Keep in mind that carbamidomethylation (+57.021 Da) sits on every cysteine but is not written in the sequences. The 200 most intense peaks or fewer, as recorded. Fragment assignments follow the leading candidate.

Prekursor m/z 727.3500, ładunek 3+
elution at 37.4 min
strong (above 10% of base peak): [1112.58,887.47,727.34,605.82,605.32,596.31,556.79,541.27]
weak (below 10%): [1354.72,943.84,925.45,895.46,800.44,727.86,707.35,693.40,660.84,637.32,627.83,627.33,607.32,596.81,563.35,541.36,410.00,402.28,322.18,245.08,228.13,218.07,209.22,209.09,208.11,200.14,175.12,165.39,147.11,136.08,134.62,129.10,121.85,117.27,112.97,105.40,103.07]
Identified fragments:
| m/z | ion |
|---|---|
| 147.11 | y(1) +K |
| 402.28 | y(3) +RV |
| 800.44 | y(6) +PWD |
| 887.47 | y(7) +S |
| 1112.58 | y(9) +PQ |
| 556.79 | y(9) 2+ |
| 605.32 | y(10) 2+ +P |
| 129.10 | y(1)-H2O |
| 596.31 | y(10)-H2O 2+ |
| 660.84 | y(11)-H2O 2+ |
| 245.08 | DE internal |
| 605.82 | y(10) 2+ 13C |
Plausible peptides:
1) HFWQQDEPPQSPWDRVK (highly likely)
Formula: C100H138N28O28
Monoisotopic mass: 2179.0235 Da
Share of listed intensity explained: 52%
Bond coverage: 6 of 16
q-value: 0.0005
Organism: Homo sapiens
Order not fixed by the main ion series: H1-E7, P9-Q10, P12-D14, R15-V16

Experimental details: The sample analysed here came from Homo sapiens. The sample: run type: fraction series; material: kidney cortex biopsy, pooled; fraction: gel slice 19. The digestion used trypsin. Note that the instrument was Q Exactive HF.